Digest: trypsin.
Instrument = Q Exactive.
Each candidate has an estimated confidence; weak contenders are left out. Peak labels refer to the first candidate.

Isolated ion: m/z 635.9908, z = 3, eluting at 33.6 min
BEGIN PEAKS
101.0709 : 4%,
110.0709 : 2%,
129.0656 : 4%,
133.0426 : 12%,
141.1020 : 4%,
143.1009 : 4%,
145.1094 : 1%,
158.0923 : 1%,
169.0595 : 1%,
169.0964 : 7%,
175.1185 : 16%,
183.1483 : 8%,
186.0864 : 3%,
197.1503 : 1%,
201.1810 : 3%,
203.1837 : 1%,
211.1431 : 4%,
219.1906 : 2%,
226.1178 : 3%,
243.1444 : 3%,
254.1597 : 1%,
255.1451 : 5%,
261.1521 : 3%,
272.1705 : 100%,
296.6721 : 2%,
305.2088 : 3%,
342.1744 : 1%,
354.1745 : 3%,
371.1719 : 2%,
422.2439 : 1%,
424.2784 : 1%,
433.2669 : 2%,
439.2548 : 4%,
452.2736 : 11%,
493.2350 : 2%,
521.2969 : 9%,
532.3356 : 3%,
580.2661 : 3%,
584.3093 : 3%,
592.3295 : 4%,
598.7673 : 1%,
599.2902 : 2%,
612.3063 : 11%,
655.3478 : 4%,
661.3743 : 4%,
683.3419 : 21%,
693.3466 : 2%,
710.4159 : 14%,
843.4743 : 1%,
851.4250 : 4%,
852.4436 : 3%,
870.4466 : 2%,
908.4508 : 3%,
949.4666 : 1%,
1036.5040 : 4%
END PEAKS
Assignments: 175.1185 (y1); 272.1705 (y2); 710.4159 (y6); 870.4466 (y7); 452.2736 (b1); 612.3063 (b2); 683.3419 (b3); 851.4250 (b5); 908.4508 (b6); 1036.5040 (b7); 158.0923 (y1-NH3); 254.1597 (y2-H2O); 255.1451 (y2-NH3); 852.4436 (y7-H2O); 424.2784 (a1); 584.3093 (a2); 655.3478 (a3); 129.0656 (int. AG); 141.1020 (int. AP-CO); 169.0964 (int. AP); 183.1483 (int. PI-CO); 186.0864 (int. GQ); 211.1431 (int. PI); 226.1178 (int. PAG); 354.1745 (int. PAGQ); 371.1719 (int. C[+57.0215]PI); 101.0709 (imm Q); 133.0426 (imm C(cam)); 305.2088 (tag ion)
Best hit: [+304.2054]-FC[+57.0215]APAGQC[+57.0215]PIIDPR (prob. 99%)
Chemical formula: C76[13C]7H132N23[15N]O23S2 | Bond coverage: 9 of 13 | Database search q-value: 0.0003 | Protein match: phosphoenolpyruvate carboxykinase (GTP) (A0A499PP01) | Protein positions: 414-427 | Organism: Ctenopharyngodon idella | Residues the ladder does not order: P4-A5, P9-D12